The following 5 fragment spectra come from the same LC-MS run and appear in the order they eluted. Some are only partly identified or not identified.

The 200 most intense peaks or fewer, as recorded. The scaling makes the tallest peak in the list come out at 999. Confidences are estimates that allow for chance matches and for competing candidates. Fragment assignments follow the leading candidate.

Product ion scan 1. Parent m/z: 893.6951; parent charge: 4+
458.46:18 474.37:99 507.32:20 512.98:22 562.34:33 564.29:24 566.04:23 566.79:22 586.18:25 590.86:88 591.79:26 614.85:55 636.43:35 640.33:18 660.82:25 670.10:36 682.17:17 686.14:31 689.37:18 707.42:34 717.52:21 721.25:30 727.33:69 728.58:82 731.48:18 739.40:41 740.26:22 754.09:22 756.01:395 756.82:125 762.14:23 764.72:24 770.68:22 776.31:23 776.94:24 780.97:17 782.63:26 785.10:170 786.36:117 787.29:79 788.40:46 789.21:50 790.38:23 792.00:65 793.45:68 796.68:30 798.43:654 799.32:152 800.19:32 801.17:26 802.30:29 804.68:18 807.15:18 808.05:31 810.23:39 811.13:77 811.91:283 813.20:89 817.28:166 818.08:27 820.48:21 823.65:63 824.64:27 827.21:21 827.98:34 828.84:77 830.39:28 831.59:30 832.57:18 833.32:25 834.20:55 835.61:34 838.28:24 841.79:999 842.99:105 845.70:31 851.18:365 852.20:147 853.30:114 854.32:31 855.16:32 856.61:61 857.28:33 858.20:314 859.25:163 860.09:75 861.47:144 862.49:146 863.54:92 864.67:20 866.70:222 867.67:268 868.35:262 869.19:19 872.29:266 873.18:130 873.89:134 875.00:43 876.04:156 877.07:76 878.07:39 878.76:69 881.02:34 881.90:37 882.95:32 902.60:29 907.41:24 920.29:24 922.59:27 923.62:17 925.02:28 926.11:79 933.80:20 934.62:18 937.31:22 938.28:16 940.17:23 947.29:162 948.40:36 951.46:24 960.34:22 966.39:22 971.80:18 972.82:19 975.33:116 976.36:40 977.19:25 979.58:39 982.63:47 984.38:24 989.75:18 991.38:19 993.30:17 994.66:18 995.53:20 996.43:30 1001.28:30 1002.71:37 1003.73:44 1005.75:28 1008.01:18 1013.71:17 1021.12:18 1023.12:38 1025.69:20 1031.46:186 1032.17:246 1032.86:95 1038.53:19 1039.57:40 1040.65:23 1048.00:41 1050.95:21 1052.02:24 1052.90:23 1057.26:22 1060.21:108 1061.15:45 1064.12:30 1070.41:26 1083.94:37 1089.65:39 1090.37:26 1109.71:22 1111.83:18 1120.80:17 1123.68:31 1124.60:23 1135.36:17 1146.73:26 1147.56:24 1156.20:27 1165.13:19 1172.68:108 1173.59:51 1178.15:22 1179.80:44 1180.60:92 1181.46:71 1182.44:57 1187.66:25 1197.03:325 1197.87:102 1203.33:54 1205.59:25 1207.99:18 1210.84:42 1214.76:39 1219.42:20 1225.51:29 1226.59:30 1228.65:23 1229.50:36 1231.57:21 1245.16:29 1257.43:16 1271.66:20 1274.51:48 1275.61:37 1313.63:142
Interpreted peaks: no ion series assigned
Match: no reliable match

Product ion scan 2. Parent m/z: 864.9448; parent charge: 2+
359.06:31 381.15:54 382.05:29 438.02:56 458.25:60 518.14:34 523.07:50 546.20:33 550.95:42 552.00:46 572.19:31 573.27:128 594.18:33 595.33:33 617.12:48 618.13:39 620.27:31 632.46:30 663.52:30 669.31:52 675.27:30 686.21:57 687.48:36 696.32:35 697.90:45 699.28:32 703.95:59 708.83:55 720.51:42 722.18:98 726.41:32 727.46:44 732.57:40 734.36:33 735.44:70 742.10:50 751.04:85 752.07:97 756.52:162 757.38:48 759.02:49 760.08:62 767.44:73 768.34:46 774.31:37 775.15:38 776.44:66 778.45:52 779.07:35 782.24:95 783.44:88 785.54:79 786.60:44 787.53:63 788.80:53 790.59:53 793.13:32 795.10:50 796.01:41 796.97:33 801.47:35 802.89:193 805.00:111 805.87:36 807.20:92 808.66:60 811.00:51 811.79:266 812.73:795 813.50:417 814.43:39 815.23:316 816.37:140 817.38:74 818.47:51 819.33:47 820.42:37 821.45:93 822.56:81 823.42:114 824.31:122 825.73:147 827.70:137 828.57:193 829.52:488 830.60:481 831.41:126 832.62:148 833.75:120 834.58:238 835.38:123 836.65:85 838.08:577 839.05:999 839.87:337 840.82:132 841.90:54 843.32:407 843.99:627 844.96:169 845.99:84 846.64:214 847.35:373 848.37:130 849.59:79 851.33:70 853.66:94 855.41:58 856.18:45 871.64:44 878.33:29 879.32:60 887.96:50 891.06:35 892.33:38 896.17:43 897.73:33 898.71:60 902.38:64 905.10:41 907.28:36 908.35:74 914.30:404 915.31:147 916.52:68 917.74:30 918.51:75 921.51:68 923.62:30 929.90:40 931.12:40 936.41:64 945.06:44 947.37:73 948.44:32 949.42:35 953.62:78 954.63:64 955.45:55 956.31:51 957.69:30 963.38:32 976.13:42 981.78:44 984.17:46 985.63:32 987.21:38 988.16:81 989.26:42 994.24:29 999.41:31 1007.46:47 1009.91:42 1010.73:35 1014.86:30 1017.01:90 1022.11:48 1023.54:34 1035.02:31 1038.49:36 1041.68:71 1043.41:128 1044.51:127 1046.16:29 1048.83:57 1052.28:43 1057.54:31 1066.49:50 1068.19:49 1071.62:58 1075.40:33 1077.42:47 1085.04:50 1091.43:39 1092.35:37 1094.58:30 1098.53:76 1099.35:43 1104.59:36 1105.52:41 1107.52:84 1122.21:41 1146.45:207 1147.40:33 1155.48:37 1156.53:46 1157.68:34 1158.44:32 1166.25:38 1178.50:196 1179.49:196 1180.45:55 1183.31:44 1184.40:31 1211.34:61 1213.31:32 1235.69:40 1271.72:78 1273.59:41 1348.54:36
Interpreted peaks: b4 at 458.25, b5 at 573.27, b7 at 815.23, b7 M+1 at 816.37, y8 at 914.30, y8 M+1 at 915.31, y9 at 1043.41
Match: [Carbamidomethyl]-AVMVDLEPTVVDEVR - 30%; alternatively AVM[Carbamidomethyl]VDLEPTVVDEVR - 5%
These differ only in where the modification sits.

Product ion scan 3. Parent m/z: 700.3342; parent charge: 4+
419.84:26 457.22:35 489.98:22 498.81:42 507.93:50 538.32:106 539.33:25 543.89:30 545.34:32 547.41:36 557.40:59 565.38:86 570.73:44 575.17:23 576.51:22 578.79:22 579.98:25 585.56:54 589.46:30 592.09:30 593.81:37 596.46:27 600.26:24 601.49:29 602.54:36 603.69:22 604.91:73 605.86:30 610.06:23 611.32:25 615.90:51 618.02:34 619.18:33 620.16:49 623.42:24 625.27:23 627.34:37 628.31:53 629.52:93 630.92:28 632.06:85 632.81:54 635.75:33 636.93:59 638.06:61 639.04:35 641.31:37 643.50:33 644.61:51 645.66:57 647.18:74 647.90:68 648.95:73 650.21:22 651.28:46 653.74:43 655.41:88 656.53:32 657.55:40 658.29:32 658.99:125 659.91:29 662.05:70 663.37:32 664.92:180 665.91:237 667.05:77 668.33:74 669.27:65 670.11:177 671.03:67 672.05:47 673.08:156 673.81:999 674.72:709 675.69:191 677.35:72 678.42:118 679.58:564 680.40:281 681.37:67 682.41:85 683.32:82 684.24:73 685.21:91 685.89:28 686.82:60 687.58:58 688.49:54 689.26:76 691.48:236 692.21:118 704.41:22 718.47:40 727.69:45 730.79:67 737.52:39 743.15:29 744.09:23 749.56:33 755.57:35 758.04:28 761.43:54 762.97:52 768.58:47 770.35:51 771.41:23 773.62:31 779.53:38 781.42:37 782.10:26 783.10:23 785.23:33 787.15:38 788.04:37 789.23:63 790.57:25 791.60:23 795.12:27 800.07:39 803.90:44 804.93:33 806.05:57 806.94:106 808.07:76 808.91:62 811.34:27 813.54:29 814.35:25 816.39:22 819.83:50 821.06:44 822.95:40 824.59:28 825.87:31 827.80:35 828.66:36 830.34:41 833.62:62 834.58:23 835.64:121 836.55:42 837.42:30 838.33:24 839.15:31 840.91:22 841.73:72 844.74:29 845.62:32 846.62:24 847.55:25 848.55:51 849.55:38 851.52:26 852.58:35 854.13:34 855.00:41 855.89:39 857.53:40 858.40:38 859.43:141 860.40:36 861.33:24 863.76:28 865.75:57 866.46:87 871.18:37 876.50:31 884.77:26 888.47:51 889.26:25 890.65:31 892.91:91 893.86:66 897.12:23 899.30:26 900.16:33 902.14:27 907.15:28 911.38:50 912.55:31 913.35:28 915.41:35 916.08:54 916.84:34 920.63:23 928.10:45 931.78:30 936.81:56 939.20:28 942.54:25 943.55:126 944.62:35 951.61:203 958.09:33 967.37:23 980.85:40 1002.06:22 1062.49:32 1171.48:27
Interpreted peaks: y15+++ at 538.32, b9++ at 565.38, y18+++ at 629.52, b5 at 670.11, y12++ at 673.81, y15++ at 806.94, y16++ at 835.64, y17++ at 892.91, y18++ at 943.55
Match: N[Deamidated]WRDPDQTDGPGLGYLSSHIANVER - 65%; alternatively NWRDPDQ[Deamidated]TDGPGLGYLSSHIANVER - 25%
These differ only in where the modification sits.

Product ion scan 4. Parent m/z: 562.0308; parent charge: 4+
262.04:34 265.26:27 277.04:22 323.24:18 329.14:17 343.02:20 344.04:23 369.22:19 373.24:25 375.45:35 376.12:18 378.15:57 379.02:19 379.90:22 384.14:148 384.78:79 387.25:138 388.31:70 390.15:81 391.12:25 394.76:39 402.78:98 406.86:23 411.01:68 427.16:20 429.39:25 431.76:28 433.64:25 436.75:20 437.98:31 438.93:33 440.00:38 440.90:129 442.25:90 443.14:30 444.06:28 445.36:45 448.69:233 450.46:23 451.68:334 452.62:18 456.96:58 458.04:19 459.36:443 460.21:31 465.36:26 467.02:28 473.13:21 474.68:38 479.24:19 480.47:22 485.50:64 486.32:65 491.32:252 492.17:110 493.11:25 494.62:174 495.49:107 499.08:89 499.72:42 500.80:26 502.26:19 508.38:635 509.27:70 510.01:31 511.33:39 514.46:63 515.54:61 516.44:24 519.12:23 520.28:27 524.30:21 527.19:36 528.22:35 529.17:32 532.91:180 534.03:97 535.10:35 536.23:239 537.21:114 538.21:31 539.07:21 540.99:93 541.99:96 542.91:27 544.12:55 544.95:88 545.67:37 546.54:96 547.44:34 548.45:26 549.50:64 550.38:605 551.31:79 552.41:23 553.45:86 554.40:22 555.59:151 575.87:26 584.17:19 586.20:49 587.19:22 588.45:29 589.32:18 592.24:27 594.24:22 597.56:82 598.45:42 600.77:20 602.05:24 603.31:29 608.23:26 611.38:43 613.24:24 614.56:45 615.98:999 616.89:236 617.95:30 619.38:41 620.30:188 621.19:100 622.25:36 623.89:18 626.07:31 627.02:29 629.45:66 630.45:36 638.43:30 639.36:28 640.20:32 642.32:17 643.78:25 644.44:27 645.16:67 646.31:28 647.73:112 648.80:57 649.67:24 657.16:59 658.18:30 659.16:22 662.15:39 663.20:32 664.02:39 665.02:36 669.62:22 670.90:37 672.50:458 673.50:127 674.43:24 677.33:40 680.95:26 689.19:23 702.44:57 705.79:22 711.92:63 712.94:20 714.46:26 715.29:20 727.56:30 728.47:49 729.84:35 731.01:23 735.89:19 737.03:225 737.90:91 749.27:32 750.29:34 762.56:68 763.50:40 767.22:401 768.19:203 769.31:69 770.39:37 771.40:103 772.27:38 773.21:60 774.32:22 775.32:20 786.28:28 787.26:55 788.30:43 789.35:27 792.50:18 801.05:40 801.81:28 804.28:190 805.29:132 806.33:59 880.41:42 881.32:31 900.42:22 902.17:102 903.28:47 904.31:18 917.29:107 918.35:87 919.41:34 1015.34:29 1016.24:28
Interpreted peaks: a3 or b7++ at 387.25, b8++ at 451.68, b9++ at 508.38, y9-H2O++ at 550.38, y10++ at 615.98, b11-H2O++ at 620.30, y11++ at 672.50, y12++ at 737.03, b8 at 902.17, b8 M+1 at 903.28
Match: [Carbamidomethyl]-GHYTEGAELIENVMDVVRR - 25%; alternatively GH[Carbamidomethyl]YTEGAELIENVMDVVRR - 15%; alternatively GHYTE[Carbamidomethyl]GAELIENVMDVVRR - 15%
These differ only in where the modification sits.

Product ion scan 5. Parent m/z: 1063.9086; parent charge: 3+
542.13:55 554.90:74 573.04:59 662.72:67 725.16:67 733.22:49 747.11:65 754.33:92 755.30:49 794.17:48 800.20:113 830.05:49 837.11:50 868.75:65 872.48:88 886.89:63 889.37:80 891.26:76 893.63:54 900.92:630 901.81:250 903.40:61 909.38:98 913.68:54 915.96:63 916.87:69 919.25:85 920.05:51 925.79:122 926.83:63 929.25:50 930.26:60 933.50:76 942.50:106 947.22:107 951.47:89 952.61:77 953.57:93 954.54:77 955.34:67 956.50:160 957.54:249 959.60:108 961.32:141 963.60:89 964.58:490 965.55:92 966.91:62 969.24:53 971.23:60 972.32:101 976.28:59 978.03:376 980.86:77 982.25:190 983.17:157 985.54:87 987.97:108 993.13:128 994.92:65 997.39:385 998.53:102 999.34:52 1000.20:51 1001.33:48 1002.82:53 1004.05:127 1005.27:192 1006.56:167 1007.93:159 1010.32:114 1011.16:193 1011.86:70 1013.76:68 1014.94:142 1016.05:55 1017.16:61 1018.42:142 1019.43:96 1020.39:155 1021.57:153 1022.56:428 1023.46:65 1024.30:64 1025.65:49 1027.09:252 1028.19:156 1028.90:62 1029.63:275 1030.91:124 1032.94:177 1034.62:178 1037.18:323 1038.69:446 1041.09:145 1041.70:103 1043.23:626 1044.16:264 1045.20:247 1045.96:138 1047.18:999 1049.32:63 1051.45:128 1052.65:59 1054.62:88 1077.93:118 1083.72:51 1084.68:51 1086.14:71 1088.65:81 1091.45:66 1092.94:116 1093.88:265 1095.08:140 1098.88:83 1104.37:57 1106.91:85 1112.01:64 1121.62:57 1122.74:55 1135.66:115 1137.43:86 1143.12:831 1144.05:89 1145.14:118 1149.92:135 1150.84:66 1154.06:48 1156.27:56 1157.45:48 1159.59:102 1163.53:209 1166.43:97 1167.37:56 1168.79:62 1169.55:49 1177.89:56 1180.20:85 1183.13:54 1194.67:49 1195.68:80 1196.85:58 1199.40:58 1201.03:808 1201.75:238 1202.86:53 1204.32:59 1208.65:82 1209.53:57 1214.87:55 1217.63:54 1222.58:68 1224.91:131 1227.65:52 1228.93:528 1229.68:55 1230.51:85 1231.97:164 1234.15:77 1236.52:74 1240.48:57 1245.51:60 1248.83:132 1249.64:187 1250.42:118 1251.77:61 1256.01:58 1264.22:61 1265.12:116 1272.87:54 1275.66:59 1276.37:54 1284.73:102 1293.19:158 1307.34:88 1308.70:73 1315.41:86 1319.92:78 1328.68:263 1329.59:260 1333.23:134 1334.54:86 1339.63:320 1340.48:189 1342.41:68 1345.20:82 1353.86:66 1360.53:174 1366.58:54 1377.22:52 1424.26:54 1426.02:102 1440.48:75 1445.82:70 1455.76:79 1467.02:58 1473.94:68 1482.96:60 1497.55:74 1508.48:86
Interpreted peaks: no ion series assigned
Match: unidentified

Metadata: The protease here was trypsin. Fragmentation: CID. Expect fragment mass errors of up to 0.5 m/z.